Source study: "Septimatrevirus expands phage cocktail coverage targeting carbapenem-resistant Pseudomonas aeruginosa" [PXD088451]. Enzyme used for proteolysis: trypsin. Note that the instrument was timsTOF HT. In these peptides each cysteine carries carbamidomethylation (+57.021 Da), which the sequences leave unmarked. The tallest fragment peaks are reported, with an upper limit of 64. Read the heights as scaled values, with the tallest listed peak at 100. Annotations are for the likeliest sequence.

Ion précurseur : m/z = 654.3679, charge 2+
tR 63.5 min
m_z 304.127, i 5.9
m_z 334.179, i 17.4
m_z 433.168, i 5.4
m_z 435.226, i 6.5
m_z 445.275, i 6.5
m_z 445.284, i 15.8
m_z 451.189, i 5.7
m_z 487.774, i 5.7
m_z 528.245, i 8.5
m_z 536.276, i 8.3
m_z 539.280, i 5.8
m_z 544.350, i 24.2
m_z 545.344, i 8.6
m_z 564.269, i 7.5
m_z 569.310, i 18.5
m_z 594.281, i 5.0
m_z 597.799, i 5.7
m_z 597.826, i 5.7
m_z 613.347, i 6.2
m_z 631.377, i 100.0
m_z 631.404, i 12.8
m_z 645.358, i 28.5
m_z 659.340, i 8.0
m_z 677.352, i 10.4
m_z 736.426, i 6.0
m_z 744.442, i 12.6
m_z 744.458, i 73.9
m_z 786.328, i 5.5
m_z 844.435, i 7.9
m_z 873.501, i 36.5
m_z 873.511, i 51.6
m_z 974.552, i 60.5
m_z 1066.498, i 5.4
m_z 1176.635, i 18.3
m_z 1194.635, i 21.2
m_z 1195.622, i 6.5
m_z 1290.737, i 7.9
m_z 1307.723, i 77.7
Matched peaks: y4 445.28 | y5 +V 544.35 | y6 +S 631.38 | y7 +L 744.46 | y8 +E 873.50 | y9 +T 974.55 | y9^2 487.77 | y10^2 +Y 569.31 | y11 +G 1194.64 | y11^2 597.83 | b3 +IGY 334.18 | b4 +T 435.23 | b5 +E 564.27 | b6 +L 677.35 | y11-18 1176.64 | b6-18 659.34 | parent-18^2 645.36 | parent 1307.72
Peptide call: IGYTELSVGQLK 99%
Modifications: none
Molecular formula: C59H98N14O19
Calculated mass: 1306.7133 Da
Error: +6.1 ppm
Explained intensity: 73%
Cleavages seen: 8 of 11
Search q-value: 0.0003
Observed mass: 1306.721 Da